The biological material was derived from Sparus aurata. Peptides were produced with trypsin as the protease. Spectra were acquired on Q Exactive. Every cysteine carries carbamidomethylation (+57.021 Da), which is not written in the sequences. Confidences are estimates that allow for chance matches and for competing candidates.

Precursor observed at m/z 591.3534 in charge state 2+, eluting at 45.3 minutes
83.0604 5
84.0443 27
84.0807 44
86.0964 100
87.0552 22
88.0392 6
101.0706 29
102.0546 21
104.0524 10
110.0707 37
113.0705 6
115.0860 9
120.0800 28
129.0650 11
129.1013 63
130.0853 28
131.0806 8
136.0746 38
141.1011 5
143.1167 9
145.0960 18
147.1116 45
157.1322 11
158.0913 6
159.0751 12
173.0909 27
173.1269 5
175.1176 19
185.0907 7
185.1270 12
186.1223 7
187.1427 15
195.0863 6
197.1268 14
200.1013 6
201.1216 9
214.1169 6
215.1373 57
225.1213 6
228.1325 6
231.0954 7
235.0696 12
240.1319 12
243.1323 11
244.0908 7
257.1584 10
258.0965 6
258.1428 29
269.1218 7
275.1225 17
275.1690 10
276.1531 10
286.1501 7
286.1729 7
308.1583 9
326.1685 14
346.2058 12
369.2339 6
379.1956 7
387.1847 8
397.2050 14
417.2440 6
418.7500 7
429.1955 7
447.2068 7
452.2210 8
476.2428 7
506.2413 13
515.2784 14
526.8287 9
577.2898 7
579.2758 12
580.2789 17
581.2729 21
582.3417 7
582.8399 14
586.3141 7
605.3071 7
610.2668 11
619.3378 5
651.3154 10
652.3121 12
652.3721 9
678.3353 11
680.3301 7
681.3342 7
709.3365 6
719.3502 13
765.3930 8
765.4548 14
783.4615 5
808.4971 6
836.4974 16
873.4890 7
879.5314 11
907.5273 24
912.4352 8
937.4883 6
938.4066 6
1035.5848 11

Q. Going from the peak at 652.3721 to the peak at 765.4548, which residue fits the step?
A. The difference is 113.0827, which corresponds to leucine or isoleucine (L/I), residue mass 113.0841.

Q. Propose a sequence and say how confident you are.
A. ERLPVGLAAQK
Posterior probability: 99%

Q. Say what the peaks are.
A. y1 (147.11); y2 (275.17); y3 (346.21); y4 (417.24); y8 (783.46); y10^2+ (526.83); b2 (286.15); b6 (652.37); b7 (765.45); b8 (836.50); b8^2+ (418.75); b9 (907.53); b10 (1035.58); y1-H2O (129.10); y1-NH3 (130.09); y2-H2O (257.16); y2-NH3 (258.14); b2-NH3 (269.12); a1 (102.05); a8 (808.50); a9 (879.53); prec-H2O^2+ (582.34); prec-NH3^2+ (582.84); imm(E-H2O) (84.04); imm(K-NH3) (84.08); imm(L/I) (86.10); imm(Q) (101.07)

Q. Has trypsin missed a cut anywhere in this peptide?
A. 1 in total, after R2.

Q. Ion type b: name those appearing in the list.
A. b2, b6, b7, b8, b9 and b10.